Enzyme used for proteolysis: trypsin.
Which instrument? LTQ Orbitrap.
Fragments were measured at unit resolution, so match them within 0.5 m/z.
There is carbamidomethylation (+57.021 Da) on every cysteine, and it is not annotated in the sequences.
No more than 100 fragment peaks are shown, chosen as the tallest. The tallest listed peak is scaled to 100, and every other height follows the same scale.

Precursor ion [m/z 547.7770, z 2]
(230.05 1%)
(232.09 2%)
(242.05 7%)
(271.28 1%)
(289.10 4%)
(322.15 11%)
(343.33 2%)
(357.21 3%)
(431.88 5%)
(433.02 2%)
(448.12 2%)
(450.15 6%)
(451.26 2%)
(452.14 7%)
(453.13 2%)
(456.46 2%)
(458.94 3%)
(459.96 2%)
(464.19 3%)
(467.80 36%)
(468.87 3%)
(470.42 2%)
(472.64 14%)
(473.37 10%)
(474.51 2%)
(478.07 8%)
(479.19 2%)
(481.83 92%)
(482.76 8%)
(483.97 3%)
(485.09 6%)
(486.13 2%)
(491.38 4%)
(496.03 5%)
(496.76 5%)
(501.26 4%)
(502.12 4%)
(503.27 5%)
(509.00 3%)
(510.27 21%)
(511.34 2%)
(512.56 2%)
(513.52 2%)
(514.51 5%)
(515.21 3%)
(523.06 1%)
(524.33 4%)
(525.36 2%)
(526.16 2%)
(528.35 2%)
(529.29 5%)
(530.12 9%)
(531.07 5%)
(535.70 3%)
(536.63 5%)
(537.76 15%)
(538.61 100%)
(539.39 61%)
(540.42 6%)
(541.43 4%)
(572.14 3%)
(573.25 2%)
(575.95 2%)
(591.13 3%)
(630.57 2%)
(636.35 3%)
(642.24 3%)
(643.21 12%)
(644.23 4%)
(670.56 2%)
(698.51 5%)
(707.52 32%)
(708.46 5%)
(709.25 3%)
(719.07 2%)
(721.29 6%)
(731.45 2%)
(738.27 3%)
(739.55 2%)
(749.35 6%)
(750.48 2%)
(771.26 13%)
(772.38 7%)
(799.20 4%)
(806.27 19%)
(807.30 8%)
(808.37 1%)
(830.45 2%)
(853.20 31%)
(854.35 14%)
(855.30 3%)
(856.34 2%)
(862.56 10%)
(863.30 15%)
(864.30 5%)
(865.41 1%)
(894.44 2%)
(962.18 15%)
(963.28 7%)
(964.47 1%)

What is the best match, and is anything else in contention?
1. LQDKSAYGVGG (0.99)

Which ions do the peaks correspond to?
y4 at 289.10 | y5 at 452.14 | y8 at 738.27 | y9 at 853.20 | b2 at 242.05 | b3 at 357.21 | b4 at 485.09 | b5 at 572.14 | b6 at 643.21 | b6²⁺ at 322.15 | b7 at 806.27 | b8 at 863.30 | b9²⁺ at 481.83 | b10²⁺ at 510.27 | prec-H2O²⁺ at 538.61 | y5 iso1 at 453.13 | b4 iso1 at 486.13 | b6 iso1 at 644.23 | b7 iso1 at 807.30 | y9 iso1 at 854.35 | b8 iso1 at 864.30

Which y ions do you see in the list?
y4, y5, y8 and y9.

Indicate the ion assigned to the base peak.
You are looking at prec-H2O²⁺ at m/z 538.61, which corresponds to the whole peptide after loss of water.

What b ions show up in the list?
b2, b3, b4, b5, b6, b7, b8, b9 and b10.